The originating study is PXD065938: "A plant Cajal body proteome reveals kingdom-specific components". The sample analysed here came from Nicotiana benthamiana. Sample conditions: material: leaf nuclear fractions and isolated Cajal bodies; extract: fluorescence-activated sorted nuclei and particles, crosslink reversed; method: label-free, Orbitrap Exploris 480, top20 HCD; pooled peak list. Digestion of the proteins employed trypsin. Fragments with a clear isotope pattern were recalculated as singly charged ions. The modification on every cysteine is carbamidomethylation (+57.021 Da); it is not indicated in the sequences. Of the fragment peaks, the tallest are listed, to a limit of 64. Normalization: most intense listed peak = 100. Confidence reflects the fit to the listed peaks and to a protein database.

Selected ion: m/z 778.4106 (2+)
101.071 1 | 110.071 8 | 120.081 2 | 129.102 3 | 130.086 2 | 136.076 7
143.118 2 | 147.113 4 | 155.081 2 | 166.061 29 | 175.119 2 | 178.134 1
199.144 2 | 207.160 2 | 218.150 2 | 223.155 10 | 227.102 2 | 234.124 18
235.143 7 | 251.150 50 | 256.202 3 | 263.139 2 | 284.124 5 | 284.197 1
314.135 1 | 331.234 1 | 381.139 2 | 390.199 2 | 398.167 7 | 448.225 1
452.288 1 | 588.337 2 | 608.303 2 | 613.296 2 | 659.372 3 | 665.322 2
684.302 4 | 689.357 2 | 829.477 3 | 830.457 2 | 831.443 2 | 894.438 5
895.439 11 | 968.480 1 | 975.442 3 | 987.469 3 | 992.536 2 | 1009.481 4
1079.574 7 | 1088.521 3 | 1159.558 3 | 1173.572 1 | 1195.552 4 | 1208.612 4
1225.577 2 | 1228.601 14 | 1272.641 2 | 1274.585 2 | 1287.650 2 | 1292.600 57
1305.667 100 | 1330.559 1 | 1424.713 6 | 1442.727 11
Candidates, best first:
  IHPESYGLAQELAK	firm, 99%
PTMs: none | Precursor mass error: +1.6 ppm | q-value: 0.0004 | Residues the ladder does not order: G7-L8, Q10-E11
Labelled peaks: 147.11 is y1 +K, 218.15 is y2 +A, 331.23 is y3 +L, 588.34 is y5 +QE, 659.37 is y6 +A, 829.48 is y8 +GL, 992.54 is y9 +Y, 1079.57 is y10 +S, 1208.61 is y11 +E, 1305.67 is y12 +P, 1442.73 is y13 +H, 251.15 is b2 +IH, 968.48 is b9, 1225.58 is b11 +QE, 613.30 is b11^2+, 129.10 is y1-H2O, 130.09 is y1-NH3, 1287.65 is y12-H2O, 1424.71 is y13-H2O, 223.16 is a2, 227.10 is int(PE), 314.14 is int(PES), 101.07 is immonium Q, 110.07 is immonium H, 136.08 is immonium Y